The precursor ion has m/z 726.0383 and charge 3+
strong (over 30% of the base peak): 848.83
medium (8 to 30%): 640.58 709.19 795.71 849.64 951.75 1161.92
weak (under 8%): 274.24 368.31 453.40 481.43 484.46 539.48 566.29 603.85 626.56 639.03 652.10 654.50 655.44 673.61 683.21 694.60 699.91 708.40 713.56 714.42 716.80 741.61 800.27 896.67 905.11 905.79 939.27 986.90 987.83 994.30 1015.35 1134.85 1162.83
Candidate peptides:
1. FGYLPYAPEVEEHAIEAIK (prob. 0.90)
Formula: C103H150N22O30
Explained intensity: 48%
Bond coverage: 7 of 18
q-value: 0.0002
Order not fixed by the main ion series: P8-K19
Peak annotations: [(368.31, "b3"), (453.40, "a4"), (481.43, "b4"), (566.29, "y15(3+)"), (626.56, "y6-H2O"), (683.21, "y12(2+)"), (741.61, "b6"), (800.27, "y14(2+)"), (848.83, "y15(2+)"), (905.11, "y16(2+)"), (986.90, "y17(2+)"), (1015.35, "y18(2+)")]

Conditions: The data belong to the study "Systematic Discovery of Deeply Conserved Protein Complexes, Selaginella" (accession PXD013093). This sample is of Selaginella moellendorffii origin. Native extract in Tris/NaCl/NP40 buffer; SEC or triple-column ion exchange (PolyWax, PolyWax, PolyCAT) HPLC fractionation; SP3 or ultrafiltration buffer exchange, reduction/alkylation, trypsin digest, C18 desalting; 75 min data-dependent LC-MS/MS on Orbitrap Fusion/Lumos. Experimental condition: run type: fraction series; material: green tissue; extract: native protein extract, size exclusion chromatography; fraction: SEC fraction 20. Digestion was done with trypsin. Acquired on Orbitrap Fusion Lumos. Fragment m/z values are accurate only to about 0.5.